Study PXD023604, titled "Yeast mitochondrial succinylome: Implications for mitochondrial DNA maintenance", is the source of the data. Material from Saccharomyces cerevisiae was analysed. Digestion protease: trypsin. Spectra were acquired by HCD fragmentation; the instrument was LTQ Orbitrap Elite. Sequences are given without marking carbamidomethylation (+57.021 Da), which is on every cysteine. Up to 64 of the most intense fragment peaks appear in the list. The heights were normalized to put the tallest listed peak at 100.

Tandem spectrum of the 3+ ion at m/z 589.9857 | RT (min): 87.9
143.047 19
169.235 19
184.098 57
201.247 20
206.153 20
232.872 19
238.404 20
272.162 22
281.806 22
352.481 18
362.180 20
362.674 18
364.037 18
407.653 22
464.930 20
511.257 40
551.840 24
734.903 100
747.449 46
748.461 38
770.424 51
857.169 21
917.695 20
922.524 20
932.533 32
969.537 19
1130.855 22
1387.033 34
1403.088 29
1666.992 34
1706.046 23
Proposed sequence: K(succ)AGQTHLGQPVFASVK
Probability: 90%
Modifications: succinylation on K1
Monoisotopic mass: 1766.9315 Da
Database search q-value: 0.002
Organism: Saccharomyces cerevisiae
Assignments:
143.047 19 n/a
169.235 19 n/a
184.098 57 n/a
201.247 20 n/a
206.153 20 n/a
232.872 19 n/a
238.404 20 n/a
272.162 22 a2
281.806 22 n/a
352.481 18 n/a
362.180 20 b6++
362.674 18 n/a
364.037 18 n/a
407.653 22 n/a
464.930 20 n/a
511.257 40 b9++
551.840 24 n/a
734.903 100 y14++
747.449 46 y7
748.461 38 n/a
770.424 51 y15++
857.169 21 n/a
917.695 20 n/a
922.524 20 n/a
932.533 32 y9
969.537 19 n/a
1130.855 22 n/a
1387.033 34 n/a
1403.088 29 n/a
1666.992 34 n/a
1706.046 23 n/a